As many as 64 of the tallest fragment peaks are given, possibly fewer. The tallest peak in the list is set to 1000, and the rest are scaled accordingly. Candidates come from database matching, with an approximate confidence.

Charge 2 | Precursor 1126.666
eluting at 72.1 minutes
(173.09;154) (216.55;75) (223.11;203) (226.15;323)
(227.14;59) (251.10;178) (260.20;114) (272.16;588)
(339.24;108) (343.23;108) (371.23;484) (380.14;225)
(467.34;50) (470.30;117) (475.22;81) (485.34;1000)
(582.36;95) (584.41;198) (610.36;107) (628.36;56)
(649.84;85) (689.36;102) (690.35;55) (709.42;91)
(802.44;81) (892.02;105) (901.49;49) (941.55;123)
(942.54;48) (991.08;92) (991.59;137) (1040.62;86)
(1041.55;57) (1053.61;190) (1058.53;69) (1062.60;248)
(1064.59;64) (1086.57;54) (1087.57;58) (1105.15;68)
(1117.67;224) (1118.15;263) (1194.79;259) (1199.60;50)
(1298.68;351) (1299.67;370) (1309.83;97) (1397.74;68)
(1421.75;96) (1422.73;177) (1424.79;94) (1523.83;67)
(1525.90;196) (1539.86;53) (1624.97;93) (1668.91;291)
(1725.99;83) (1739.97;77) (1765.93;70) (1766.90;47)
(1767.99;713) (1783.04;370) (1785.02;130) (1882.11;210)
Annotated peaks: 260.20 = y2 +LK, 485.34 = y4 +PK, 584.41 = y5 +V, 1194.79 = y10, 1309.83 = y11 +D, 1525.90 = y13 +TD, 1624.97 = y14 +V, 1725.99 = y15 +T, 1783.04 = y16 +G, 892.02 = y16^2, 1882.11 = y17 +V, 941.55 = y17^2, 991.08 = y18^2 +V, 1040.62 = y19^2 +V, 173.09 = b2 +TA, 272.16 = b3 +V, 371.23 = b4 +V, 470.30 = b5 +V, 628.36 = b7 +GT, 1058.53 = b11, 1539.86 = b15, 1668.91 = b16 +E, 1767.99 = b17 +V, 1053.61 = b20^2 +PKL, 467.34 = y4-18, 610.36 = b7-18, 709.42 = b8-18, 343.23 = a4, 1117.67 = precursor-18^2, 1118.15 = precursor-17^2, 226.15 = int. PK, 339.24 = int. PKL, 991.59 = y18^2+i
Best match: TAVVVGTVTDDVRILEVPKLK
ID confidence: firm, 99%
Intensity explained: 67%
Backbone bonds with an ion: 14 of 20
Source protein: Large ribosomal subunit protein eL18 (Rpl18, P35980)
Taxon: Mus musculus
Observed mass: 2251.317 Da
Order not fixed by the main ion series: T1-A2, T9-D10, V12-L15, P18-K19

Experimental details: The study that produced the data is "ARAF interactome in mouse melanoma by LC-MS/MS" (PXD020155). The sample was sourced from Mus musculus. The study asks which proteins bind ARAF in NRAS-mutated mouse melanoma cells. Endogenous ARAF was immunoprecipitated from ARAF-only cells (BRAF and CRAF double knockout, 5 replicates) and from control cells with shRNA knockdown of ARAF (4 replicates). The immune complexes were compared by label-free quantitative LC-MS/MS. Sample conditions: strain: NRAS-mutated mouse melanoma cells; material: cultured melanoma cells; medium: HAM F-12 with 10% fetal bovine serum; extract: anti-ARAF immunoprecipitation, on-bead tryptic digest. The proteins underwent trypsin digestion. Fragmentation: HCD; instrument: Q Exactive HF-X.